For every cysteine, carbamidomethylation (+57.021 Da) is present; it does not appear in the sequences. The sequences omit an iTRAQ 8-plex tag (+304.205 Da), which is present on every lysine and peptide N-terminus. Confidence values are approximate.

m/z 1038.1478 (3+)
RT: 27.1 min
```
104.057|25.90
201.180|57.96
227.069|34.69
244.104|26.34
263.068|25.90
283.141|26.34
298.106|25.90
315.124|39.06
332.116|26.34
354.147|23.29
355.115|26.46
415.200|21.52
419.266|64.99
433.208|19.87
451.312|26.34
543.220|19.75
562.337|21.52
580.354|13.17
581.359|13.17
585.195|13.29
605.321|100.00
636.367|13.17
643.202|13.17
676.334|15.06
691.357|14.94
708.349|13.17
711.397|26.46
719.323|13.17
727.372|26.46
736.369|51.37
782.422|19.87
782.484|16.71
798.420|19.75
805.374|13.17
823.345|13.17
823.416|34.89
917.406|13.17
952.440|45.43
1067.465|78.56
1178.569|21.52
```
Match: NADMSEDM(ox)QQDAVDCATQAMEK - 80%; else NADMSEDMQQDAVDCATQAM(ox)EK - 10%
Protein match: Dynein light chain 2, cytoplasmic (Dynll2, Q78P75)
Species: Rattus norvegicus
Neutral mass: 3111.422 Da
Fragment annotation (top candidate): y1 = 451.312 | y2 = 580.354 | b3 = 605.321 | y3 = 711.397 | b4-NH3 = 719.323 | b4 = 736.369 | b5-H2O = 805.374 | b6 = 952.440 | b7 = 1067.465

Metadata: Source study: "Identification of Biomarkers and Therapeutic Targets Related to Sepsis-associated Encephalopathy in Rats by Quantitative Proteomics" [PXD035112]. The sample was sourced from Rattus norvegicus. The peptides come from proteins digested with trypsin. Spectra from TripleTOF 5600.